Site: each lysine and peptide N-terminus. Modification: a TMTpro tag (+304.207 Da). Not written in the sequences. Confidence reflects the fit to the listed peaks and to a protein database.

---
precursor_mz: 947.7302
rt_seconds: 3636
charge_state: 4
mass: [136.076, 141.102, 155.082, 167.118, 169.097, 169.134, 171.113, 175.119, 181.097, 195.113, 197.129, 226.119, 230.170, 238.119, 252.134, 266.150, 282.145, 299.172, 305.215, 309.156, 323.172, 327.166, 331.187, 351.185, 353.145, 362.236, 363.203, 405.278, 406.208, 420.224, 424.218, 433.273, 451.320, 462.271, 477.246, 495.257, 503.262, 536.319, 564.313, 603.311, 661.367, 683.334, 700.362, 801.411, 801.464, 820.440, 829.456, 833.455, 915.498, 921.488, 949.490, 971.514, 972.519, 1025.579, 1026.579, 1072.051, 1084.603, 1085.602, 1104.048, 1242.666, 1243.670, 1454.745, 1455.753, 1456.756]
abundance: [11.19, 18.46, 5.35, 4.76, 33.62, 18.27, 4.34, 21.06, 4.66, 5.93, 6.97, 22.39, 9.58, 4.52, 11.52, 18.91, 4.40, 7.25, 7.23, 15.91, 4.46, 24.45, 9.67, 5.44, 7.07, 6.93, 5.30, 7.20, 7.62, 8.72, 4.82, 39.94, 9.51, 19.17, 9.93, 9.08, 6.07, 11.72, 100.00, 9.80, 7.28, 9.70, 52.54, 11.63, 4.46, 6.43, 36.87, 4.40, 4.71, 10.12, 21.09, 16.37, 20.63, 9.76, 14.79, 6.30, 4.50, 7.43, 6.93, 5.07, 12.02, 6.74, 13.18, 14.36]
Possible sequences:
1. GAMPPAPVPAGTPAPPGPATM[Oxidation]M[Oxidation]PDGTLGLTPPTTER: fairly high
PTMs: oxidation on M21 and oxidation on M22 | Calculated monoisotopic mass: 3786.8955 Da | Error: -1.0 ppm | Matched intensity: 70% | Cleavages seen: 14 of 35 | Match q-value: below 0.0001 | Source protein: Non-POU domain-containing octamer-binding protein (NONO, Q15233) | Position in protein: 399-434 | Taxon: Homo sapiens
Peak identities:
y1 175.119
y5 603.311
y6 700.362
y7 801.411
y9 971.514
y10 1084.603
y12 1242.666
y14 1454.745
b1 362.236
b2 433.273
b3 564.313
b4 661.367
b6 829.456
b8 1025.579
y6-NH3 683.334
a2 405.278
a3 536.319
a6 801.464
int PA-CO 141.102
int PG 155.082
int PP-CO 167.118
int PA 169.097
int PV-CO 169.134
int LG 171.113
int PP 195.113
int PV 197.129
int PAG 226.119
int PPG 252.134
int PPA 266.150
int APPG 323.172
int PAGT 327.166
int PPAP 363.203
int PAPPG 420.224
int PAGTP 424.218
int PPAPV 462.271
int PAGTPA 495.257
tag ion 305.215

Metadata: Taxon: Homo sapiens. Recorded for this sample: strain: LNCaP; material: nuclear lysate. Proteolysis was carried out with trypsin. Tandem mass spectra were obtained on Orbitrap Exploris 480 by means of HCD fragmentation.